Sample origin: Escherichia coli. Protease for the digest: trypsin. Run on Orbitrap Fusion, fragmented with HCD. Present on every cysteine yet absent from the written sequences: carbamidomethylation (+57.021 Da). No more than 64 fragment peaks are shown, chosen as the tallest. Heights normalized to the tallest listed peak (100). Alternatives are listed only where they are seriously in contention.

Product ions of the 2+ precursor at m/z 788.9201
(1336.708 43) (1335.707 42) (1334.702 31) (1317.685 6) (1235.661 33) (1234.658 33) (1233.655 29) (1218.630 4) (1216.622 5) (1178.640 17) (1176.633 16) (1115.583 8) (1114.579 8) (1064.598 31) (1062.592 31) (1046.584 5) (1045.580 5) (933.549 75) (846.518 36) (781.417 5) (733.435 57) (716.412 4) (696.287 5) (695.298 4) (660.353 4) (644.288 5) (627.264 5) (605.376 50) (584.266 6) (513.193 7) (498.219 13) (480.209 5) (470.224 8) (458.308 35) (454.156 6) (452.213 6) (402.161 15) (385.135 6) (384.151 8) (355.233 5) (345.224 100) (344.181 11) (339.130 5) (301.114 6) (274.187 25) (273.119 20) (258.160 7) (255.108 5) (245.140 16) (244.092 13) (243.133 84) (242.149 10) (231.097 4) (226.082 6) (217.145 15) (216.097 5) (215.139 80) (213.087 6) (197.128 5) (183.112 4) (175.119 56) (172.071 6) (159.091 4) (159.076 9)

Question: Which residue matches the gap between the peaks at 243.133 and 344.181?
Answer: With a residue mass of 101.048, threonine (T) matches the gap of 101.048.

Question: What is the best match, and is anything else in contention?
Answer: LETGNESLQFIAVR
Certainty: 99%

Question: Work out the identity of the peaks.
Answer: 159.076 -> int. TG, 172.071 -> int. GN, 175.119 -> y1, 213.087 -> int. ET-H2O, 215.139 -> a2, 216.097 -> int. NE-CO, 226.082 -> int. NE-H2O, 231.097 -> int. ET, 242.149 -> int. LQ, 243.133 -> b2, 244.092 -> int. NE, 255.108 -> int. TGN-H2O, 273.119 -> int. TGN, 274.187 -> y2, 301.114 -> int. GNE, 344.181 -> b3, 345.224 -> y3, 402.161 -> int. ETGN, 458.308 -> y4, 498.219 -> b5-NH3, 605.376 -> y5, 627.264 -> b6-NH3, 644.288 -> b6, 716.412 -> y6-NH3, 733.435 -> y6, 846.518 -> y7, 933.549 -> y8, 1062.592 -> y9, 1176.633 -> y10, 1216.622 -> y11-NH3, 1233.655 -> y11, 1234.658 -> y11 13C, 1235.661 -> y11 13C2, 1317.685 -> y12-NH3, 1334.702 -> y12, 1335.707 -> y12 13C, 1336.708 -> y12 13C2

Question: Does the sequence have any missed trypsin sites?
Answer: The peptide contains none.

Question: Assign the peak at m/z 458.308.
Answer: The identity of the m/z 458.308 peak is y4: the last 4 residues (IAVR), charge 1+.

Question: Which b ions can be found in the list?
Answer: b2, b3 and b6.

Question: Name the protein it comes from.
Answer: NH(3)-dependent NAD(+) synthetase (nadE, P18843), residues 69 to 82.